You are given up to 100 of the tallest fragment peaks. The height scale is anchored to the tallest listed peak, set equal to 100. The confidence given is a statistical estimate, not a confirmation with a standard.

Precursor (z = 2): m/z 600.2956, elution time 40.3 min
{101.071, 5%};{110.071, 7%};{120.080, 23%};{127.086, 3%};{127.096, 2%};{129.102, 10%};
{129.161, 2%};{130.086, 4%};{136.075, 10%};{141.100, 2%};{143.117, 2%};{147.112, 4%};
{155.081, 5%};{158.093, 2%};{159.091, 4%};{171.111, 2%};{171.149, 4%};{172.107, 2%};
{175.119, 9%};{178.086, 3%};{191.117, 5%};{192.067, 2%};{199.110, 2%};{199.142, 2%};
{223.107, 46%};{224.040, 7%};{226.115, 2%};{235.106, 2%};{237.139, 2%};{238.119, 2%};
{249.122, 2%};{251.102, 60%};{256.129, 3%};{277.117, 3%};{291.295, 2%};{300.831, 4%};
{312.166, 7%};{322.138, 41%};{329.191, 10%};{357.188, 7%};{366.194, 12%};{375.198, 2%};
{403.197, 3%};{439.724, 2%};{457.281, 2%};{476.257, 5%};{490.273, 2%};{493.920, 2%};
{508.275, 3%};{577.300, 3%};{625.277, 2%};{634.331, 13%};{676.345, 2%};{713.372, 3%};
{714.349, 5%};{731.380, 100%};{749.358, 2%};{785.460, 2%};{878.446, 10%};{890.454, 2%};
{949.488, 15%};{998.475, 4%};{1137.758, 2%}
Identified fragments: 175.119 y1, 329.191 y3, 476.257 y4, 577.300 y5, 634.331 y6, 731.380 y7, 366.194 y7(2+), 878.446 y8, 439.724 y8(2+), 949.488 y9, 251.102 b2, 322.138 b3, 158.093 y1-NH3, 312.166 y3-NH3, 713.372 y7-H2O, 714.349 y7-NH3, 357.188 y7-H2O(2+), 223.107 a2, 127.086 internal-PG-CO, 155.081 internal-PG, 235.106 internal-YA, 238.119 internal-PGT-H2O, 249.122 internal-TF, 256.129 internal-PGT, 403.197 internal-FPGT, 120.080 imm(F), 136.075 imm(Y)
Proposed peptides:
#1 SYAFPGTFPGR, 99%
Chemical formula: C57H78N14O15
Error: -0.4 ppm
Intensity explained: 79%
Cleavages seen: 8 of 10
Neutral mass: 1198.577 Da
Order not fixed by the main ion series: S1-Y2, P9-G10

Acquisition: Digestion protease: trypsin. Data acquired on Q Exactive HF.